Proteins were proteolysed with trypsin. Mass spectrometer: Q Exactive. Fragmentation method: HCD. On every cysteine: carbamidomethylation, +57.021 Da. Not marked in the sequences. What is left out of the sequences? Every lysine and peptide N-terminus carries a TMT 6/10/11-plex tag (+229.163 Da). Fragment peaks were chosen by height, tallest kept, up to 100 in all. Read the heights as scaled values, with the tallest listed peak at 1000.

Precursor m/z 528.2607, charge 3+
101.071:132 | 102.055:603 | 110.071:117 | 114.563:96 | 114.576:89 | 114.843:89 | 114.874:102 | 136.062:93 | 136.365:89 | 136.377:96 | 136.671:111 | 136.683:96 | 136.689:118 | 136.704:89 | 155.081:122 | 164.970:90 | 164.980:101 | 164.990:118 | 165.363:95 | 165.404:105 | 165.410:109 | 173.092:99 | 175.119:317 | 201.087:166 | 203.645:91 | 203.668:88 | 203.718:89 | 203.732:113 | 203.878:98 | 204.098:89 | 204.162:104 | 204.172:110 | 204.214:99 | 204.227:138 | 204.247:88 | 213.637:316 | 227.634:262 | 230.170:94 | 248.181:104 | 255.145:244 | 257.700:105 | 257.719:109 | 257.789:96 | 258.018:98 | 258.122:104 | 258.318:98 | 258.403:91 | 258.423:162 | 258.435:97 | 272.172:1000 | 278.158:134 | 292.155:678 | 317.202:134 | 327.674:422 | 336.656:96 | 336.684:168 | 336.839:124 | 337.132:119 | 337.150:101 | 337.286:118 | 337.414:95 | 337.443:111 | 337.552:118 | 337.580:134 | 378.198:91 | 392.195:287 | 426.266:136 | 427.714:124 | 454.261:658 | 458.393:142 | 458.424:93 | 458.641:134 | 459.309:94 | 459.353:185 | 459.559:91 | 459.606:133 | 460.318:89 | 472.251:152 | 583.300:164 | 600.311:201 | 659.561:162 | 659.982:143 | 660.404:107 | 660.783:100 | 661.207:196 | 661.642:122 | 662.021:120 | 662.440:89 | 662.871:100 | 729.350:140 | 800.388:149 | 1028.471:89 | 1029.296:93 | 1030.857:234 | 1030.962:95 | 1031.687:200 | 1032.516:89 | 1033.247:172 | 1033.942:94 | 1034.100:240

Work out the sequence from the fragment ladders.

The precursor sits at m/z 528.2607 with charge 3+, so the neutral mass is 1581.760 Da.

Take water plus a proton (19.018) as the start and read the y series from the C-terminus:
y1 175.119: +156.101 = R
y2 272.172: +97.053 = P
y4 472.251: +200.079 = possibly A + E (order not shown)
y5 600.311: +128.060 = Q
y6 729.350: +129.039 = E
y7 800.388: +71.038 = A
Taking the last y ion from MH+ leaves 782.38 = residues not identified by this step

Reading from the N-terminal end, the b series starts at a proton (1.007):
b1 317.202: +316.195 = S with the terminal +229.16
b2 454.261: +137.059 = H
b3 583.300: +129.039 = E

Joining the ladders at b 583.300 and y 800.388: 200.09 = possibly A + E (order not shown)

What the steps support is SHE{200.09}AEQ{200.079}PR; they leave the rest open.

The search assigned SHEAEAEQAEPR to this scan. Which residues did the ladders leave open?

AE weighs 200.080, for the gap of 200.09.
AE weighs 200.080, for the gap of 200.079.
Calculated mass 1581.759 Da; observed 1581.760 Da.

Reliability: confident, 99%
Ions assigned:
- Q immonium, 101.071
- E immonium, 102.055
- H immonium, 110.071
- y1, 175.119
- b2^2, 227.634
- whole tag, 230.170
- y2-NH3, 255.145
- y2, 272.172
- b3^2, 292.155
- b1, 317.202
- b4^2, 327.674
- b5^2, 392.195
- a2, 426.266
- b6^2, 427.714
- b2, 454.261
- y4, 472.251
- b3, 583.300
- y5, 600.311
- y6, 729.350
- y7, 800.388